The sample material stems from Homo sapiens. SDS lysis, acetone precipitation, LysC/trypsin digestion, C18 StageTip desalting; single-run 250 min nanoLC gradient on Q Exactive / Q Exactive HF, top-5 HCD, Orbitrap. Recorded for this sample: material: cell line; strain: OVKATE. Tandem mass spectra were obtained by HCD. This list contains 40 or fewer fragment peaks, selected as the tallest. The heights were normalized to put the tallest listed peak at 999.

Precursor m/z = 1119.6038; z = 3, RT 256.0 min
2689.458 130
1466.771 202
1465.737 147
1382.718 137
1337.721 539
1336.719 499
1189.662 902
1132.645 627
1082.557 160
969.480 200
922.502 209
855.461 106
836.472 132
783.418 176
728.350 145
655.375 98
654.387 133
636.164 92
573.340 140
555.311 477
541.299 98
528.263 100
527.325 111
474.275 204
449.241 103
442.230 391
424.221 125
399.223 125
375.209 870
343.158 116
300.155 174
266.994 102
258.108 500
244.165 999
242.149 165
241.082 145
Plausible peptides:
  IRGLIDGVVEADLVEALQEFGPISYVVVMPK: highly likely
Molecular formula: C154H250N36O45S | Precursor mass error: -6.1 ppm | Intensity explained: 70% | Species: Homo sapiens | Stretches of unproven order: I1-D6, G7-E19, P22-I23, S24-V26, P30-K31
Peak identities:
ion	m/z
y2+	244.165
y11+	1189.662
y3+	375.209
y10+	1132.645
y12+ 13C	1337.721
internal QE	258.108
y12+	1336.719
internal EALQ	442.230
y8+	922.502
y4+	474.275
internal VEA	300.155
internal LQ	242.149
y5+	573.340
y25+	2689.458
internal GLID	399.223
internal SYVV	449.241
y6-NH3+	655.375